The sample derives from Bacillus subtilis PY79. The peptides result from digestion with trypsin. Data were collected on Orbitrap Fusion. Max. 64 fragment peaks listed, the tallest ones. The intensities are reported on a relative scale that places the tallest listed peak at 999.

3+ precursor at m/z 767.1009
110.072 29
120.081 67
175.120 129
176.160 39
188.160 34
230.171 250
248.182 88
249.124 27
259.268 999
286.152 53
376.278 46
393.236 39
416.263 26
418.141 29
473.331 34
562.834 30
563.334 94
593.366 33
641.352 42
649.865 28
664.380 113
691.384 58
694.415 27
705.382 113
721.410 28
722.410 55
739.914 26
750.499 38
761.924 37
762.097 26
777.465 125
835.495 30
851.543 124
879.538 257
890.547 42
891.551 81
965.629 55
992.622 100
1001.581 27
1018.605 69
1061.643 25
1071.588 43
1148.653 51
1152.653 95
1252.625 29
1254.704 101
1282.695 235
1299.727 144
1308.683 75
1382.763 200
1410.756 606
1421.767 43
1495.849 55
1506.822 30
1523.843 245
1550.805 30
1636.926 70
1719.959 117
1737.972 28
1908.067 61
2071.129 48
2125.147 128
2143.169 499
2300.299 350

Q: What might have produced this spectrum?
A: [TMT6plex]-YK[TMT6plex]EIC[Carbamidomethyl]EQIITFIQR
Estimated probability: 0.99

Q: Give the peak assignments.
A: 120.081 imm(F), 175.120 y1, 230.171 whole tag, 286.152 y2-NH3, 393.236 b1, 416.263 y3, 418.141 C[Carbamidomethyl]EQ internal, 563.334 y4, 641.352 b6(2+), 664.380 y5, 705.382 b7(2+), 750.499 b2, 761.924 b8(2+), 777.465 y6, 851.543 a3, 879.538 b3, 890.547 y7, 992.622 b4, 1001.581 y8-NH3, 1018.605 y8, 1152.653 b5, 1719.959 b10-NH3

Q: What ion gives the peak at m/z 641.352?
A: m/z 641.352 corresponds to b6(2+), i.e. the first 6 residues (YKEICE), charge 2+.